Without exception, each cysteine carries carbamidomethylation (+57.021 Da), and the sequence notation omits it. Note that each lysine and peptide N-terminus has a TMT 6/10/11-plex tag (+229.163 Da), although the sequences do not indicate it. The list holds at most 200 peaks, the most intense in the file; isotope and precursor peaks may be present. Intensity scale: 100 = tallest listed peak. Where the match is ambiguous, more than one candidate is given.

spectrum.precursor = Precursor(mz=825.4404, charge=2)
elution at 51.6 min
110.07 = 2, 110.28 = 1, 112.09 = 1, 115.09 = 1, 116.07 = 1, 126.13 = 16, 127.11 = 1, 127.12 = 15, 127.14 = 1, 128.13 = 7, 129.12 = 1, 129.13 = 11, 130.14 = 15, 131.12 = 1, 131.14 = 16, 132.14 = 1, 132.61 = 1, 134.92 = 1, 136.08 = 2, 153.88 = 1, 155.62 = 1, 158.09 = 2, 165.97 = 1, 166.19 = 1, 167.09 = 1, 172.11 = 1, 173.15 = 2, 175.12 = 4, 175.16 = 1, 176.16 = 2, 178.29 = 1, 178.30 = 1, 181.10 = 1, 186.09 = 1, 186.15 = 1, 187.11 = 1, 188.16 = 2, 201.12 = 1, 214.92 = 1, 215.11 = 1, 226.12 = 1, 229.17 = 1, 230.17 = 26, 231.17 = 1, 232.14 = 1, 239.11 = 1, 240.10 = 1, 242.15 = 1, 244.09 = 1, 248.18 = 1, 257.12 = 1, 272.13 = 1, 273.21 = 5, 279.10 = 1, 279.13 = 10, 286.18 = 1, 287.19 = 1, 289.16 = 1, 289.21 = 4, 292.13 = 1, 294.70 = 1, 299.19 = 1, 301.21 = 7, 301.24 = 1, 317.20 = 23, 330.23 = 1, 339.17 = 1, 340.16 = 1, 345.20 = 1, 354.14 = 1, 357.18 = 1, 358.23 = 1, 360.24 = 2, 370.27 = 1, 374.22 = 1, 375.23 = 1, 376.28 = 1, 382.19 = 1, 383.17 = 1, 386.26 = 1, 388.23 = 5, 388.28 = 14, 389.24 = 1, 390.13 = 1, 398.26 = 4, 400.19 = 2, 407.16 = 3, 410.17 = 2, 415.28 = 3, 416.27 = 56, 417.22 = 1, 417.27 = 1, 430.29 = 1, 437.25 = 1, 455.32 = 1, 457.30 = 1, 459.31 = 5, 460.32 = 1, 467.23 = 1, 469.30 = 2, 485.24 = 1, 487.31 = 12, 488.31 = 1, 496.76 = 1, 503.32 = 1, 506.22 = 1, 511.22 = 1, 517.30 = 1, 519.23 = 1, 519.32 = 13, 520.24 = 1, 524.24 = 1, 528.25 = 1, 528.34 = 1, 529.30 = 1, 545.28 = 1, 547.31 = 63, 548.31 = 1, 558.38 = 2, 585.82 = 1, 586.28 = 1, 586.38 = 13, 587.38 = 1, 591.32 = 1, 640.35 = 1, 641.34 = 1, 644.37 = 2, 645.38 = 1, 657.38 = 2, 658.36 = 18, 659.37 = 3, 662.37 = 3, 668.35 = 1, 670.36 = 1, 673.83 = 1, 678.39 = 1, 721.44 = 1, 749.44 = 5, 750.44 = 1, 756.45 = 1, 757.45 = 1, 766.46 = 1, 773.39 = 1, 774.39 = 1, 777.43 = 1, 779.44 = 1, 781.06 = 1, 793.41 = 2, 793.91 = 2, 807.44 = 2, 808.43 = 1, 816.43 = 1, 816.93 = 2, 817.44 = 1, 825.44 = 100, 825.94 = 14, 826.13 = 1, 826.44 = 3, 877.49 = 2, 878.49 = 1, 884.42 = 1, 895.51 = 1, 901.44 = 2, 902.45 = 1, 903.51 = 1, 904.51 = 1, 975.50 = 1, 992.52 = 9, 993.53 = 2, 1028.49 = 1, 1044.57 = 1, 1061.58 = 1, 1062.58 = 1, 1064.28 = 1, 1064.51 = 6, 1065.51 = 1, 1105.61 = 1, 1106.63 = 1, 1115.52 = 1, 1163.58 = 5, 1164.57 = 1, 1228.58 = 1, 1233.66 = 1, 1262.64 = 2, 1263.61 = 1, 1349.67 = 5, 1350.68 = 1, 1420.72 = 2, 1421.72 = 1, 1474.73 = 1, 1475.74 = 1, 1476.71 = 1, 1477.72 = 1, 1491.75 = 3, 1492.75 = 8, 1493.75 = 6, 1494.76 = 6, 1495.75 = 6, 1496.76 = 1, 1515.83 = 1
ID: ASVVYQDLQQGGR (confidence 99%)
Mods: only the fixed ones; Formula: C68[13C]4H117N20[15N]O23; Monoisotopic mass: 1648.8736 Da; Share of listed intensity explained: 54%; Cleavages seen: 12 of 12; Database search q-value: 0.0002; Source protein: Lysophospholipase-like protein 1 (Lyplal1, Q3UFF7); Location: 155-167
Ion assignments:
112.09,imm(R-NH3)
126.13,reporter
127.12,reporter
127.14,reporter
128.13,reporter
129.13,reporter
130.14,reporter
131.14,reporter
132.14,reporter+i
136.08,imm(Y)
158.09,y1-NH3
175.12,y1
215.11,y2-NH3
230.17,cleaved tag
231.17,cleaved tag+i
232.14,y2
272.13,y3-NH3
273.21,a1
286.18,SVV internal
289.16,y3
301.21,b1
357.18,QDL internal
360.24,a2
388.23,b2
389.24,b2+i
400.19,y4-NH3
407.16,YQD internal
417.22,y4
459.31,a3
469.30,b3-H2O
487.31,b3
488.31,b3+i
506.22,VYQD internal
520.24,YQDL internal
524.24,y9-NH3(2+)
528.25,y5-NH3
545.28,y5
558.38,a4
586.38,b4
587.38,b4+i
641.34,y6-NH3
658.36,y6
659.37,y6+i
721.44,a5
749.44,b5
750.44,b5+i
773.39,y7
774.39,y7+i
816.93,prec-NH3(2+)
817.44,prec-NH3(2+)+i
825.44,prec(2+)
825.94,prec(2+)+i
877.49,b6
878.49,b6+i
884.42,y8-NH3
901.44,y8
902.45,y8+i
975.50,b7-NH3
992.52,b7
993.53,b7+i
1064.51,y9
1065.51,y9+i
1105.61,b8
1163.58,y10
1233.66,b9
1262.64,y11
1349.67,y12
1350.68,y12+i

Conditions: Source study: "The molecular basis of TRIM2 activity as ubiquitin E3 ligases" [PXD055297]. The study covers Homo sapiens and Mus musculus. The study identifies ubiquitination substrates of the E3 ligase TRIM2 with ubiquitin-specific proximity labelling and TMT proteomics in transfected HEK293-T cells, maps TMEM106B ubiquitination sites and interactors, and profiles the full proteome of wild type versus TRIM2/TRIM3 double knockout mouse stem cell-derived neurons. The sample: method: TMT isobaric labelling, high pH reversed-phase fractionation, nanoLC-MS/MS DDA; fraction: fraction 10. Protease: trypsin. Which fragmentation method? HCD.